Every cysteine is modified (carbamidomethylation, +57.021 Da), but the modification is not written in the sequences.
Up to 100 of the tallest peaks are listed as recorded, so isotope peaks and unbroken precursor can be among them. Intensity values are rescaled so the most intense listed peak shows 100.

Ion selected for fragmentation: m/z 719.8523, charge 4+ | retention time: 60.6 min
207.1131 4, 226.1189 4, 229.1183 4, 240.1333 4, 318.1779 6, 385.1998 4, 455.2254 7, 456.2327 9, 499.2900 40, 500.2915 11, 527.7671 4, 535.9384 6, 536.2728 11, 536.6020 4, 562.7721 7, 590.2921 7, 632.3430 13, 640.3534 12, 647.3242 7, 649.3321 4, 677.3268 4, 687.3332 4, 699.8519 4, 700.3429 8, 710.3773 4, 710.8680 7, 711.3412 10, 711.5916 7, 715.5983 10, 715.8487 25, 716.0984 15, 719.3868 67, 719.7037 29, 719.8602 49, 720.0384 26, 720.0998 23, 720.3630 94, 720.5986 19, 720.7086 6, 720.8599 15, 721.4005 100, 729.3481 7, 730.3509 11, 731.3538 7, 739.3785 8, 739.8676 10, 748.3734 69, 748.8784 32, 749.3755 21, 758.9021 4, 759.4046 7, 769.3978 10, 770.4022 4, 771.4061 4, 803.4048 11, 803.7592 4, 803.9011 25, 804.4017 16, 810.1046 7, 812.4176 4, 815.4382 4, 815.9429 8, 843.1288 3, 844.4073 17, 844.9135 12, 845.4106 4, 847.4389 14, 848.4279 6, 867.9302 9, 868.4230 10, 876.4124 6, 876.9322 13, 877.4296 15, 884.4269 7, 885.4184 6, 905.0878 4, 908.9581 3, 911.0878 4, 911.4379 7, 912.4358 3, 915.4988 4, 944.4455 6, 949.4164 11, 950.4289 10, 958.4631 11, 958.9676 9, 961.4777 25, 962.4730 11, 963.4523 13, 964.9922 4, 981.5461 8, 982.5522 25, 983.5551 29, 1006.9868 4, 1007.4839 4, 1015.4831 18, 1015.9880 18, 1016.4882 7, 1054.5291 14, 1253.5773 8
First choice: KQFDAGTVNYEQPTKDGIDHSNIGNK
Assignment confidence: very high, 99%
Modified residues: none; Molecular formula: C123H190N36O44; Error: +2.2 ppm; Matched intensity: 38%; Bonds covered: 14 of 25; Source protein: RNA-binding protein 5 (RBM5, P52756); Location: 724-749; Protein's organism: Homo sapiens; Order not shown by the fragments: K1-A5, Q12-P13, K15-D16, G17-I18, S21-I23, G24-K26
Marked peaks: 226.1189 [QP internal] | 229.1183 [ID internal] | 240.1333 [b2-NH3+] | 318.1779 [y3+] | 385.1998 [y7++] | 527.7671 [y10++] | 562.7721 [b10++] | 590.2921 [b5+] | 632.3430 [y6+] | 647.3242 [b6+] | 649.3321 [y12++] | 677.3268 [y18+++] | 699.8519 [y13++] | 715.5983 [prec-NH3++++] | 715.8487 [prec-NH3++++ isotope] | 716.0984 [prec-NH3++++ 2nd isotope] | 730.3509 [b7-H2O+] | 731.3538 [b7-H2O+ isotope] | 739.3785 [y14-H2O++] | 739.8676 [y14-NH3++] | 748.3734 [b7+] | 749.3755 [b7+ isotope] | 769.3978 [y7+] | 770.4022 [y7+ isotope] | 771.4061 [y7+ 2nd isotope] | 803.4048 [y15-H2O++] | 803.9011 [y15-NH3++] | 804.4017 [y15-NH3++ isotope] | 812.4176 [y15++] | 847.4389 [b8+] | 867.9302 [y16-H2O++] | 868.4230 [y16-NH3++] | 876.9322 [y16++] | 877.4296 [y16++ isotope] | 884.4269 [y8+] | 944.4455 [b9-NH3+] | 958.4631 [y17++] | 958.9676 [y17++ isotope] | 961.4777 [b9+] | 962.4730 [b9+ isotope] | 1015.4831 [y18++] | 1015.9880 [y18++ isotope] | 1016.4882 [y18++ 2nd isotope] | 1054.5291 [y10+] | 1253.5773 [b11+]

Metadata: Sampled organism(s): Homo sapiens. Proteolytic enzyme: trypsin. Fragmented by HCD.